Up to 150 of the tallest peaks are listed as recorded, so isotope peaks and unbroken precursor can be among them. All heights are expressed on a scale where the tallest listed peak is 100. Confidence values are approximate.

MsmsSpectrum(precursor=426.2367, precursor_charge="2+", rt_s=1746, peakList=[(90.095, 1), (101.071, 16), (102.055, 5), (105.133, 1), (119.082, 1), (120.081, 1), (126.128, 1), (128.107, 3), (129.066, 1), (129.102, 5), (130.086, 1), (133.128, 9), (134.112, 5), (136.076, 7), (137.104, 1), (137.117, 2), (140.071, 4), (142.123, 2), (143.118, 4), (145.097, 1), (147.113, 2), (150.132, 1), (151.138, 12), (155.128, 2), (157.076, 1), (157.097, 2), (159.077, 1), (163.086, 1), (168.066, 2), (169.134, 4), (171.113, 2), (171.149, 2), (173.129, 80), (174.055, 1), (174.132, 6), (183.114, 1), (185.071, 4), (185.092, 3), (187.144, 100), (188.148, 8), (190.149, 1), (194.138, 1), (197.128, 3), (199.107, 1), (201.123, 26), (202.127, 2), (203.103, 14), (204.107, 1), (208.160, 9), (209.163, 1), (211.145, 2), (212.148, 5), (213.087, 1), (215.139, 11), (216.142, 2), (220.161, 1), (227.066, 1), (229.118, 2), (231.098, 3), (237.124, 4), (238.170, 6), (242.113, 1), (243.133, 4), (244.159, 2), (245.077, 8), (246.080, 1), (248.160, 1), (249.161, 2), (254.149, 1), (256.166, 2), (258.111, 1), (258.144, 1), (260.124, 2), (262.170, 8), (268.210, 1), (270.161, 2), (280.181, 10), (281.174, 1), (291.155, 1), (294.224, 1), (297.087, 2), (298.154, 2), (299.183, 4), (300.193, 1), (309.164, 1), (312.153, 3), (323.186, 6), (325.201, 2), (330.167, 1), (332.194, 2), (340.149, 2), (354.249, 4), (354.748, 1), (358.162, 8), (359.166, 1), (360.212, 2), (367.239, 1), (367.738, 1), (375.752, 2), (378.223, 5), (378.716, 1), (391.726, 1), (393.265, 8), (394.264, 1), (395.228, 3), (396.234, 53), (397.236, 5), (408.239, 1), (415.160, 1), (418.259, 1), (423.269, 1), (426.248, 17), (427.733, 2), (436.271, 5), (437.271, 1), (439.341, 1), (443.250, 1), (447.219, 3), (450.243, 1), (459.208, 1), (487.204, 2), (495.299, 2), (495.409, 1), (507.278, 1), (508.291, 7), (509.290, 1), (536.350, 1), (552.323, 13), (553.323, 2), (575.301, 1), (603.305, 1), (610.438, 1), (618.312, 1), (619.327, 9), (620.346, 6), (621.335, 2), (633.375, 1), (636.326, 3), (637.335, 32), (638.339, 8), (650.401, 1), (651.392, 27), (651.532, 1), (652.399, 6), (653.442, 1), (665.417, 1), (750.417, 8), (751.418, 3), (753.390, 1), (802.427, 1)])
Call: TLEDLEK[+4.0251], probability 80%; or TLEDIEK[+4.0251], probability 20%
These differ only by I and L, which have the same mass.
Observed mass: 850.459 Da
Peaks accounted for for the leading candidate:
102.055 → Imm-E
133.128 → y1-H2O
134.112 → y1-NH3
151.138 → y1
187.144 → a2
188.148 → a2 isotope
197.128 → b2-H2O
215.139 → b2
216.142 → b2 isotope
262.170 → y2-H2O
280.181 → y2
340.149 → LED-H2O internal
358.162 → LED internal
359.166 → LED internal isotope
393.265 → y3
459.208 → b4
487.204 → EDLE internal
508.291 → y4
509.290 → y4 isotope
619.327 → y5-H2O
637.335 → y5
638.339 → y5 isotope
750.417 → y6
751.418 → y6 isotope

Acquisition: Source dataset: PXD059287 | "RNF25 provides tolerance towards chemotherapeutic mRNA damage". The origin of the sample is Homo sapiens. Conditions of this sample: strain: HAP1; material: cells; dose: 5 µM; time: 4 hours; extract: diGly (ubiquitin remnant) peptide enrichment. Protein cleavage by trypsin. Spectra were recorded on Q Exactive Plus using HCD fragmentation.